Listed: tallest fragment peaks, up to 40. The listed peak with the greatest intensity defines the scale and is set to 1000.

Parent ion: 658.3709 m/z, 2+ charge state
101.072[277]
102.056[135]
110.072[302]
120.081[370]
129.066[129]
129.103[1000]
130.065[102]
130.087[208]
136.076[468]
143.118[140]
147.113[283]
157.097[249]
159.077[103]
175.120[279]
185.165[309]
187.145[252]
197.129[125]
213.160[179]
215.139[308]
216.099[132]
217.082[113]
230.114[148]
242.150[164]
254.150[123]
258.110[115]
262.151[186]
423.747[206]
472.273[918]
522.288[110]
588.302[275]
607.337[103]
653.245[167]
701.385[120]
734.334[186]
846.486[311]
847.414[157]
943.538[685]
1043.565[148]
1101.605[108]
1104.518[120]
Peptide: LTGTPPAYLINR - highly likely, 90%
Mass error: -1.8 ppm | Bonds covered: 4 of 11 | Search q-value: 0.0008 | Protein match: Isoform CSBP1 of Mitogen-activated protein kinase 14 (MAPK14, Q16539-2) | Position in protein: 238-249
Fragment matches: 175.12 y1; 846.49 y7; 423.75 y7²⁺; 943.54 y8; 472.27 y8²⁺; 1101.61 y10; 215.14 b2; 197.13 b2-H2O; 254.15 b3-H2O; 187.15 a2; 136.08 imm. Y

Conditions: Organism(s): Homo sapiens. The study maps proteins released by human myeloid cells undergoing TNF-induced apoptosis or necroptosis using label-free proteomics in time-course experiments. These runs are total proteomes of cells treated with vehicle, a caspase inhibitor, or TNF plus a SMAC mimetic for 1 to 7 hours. The sample: time: 7 h; method: label-free. Digestion protease: trypsin. Which fragmentation method? HCD.